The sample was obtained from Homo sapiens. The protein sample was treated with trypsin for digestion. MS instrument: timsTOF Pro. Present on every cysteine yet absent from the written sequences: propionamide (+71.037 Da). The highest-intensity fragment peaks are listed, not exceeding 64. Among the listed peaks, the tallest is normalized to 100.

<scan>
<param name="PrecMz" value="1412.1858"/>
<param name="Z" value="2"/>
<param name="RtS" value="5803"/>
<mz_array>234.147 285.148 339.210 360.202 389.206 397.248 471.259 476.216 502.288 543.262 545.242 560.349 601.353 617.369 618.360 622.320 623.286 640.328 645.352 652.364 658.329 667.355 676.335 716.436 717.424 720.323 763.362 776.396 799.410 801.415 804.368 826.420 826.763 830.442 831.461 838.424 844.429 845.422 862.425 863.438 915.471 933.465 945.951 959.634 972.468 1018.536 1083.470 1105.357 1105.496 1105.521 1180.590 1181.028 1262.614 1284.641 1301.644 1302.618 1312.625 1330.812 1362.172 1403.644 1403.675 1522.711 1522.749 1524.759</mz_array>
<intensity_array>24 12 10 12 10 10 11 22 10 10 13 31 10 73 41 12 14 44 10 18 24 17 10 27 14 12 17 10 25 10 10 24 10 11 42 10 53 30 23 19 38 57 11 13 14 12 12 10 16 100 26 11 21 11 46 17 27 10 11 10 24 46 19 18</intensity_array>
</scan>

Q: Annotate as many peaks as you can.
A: y2 +SK at 234.147, y5 +NLV at 560.349, y6 +G at 617.369, y7 +V at 716.436, y8 +D at 831.461, y10 +YW at 1180.590, y13 +PNM at 1522.749, y17 2+ at 945.951, b5 at 502.288, b6 +C at 676.335, b7 +S at 763.362, b8 +V at 862.425, b9 +A at 933.465, b11 +GD at 1105.521, b13 +PV at 1301.644, b4-H2O at 397.248, b6-H2O at 658.329, b8-H2O at 844.429, b9-H2O at 915.471, b10-H2O at 972.468, prec-NH3 2+ at 1403.675, internal TLSC at 476.216

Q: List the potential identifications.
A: SITLSCSVAGDPVPNMYWDVGNLVSK (prob. 99%)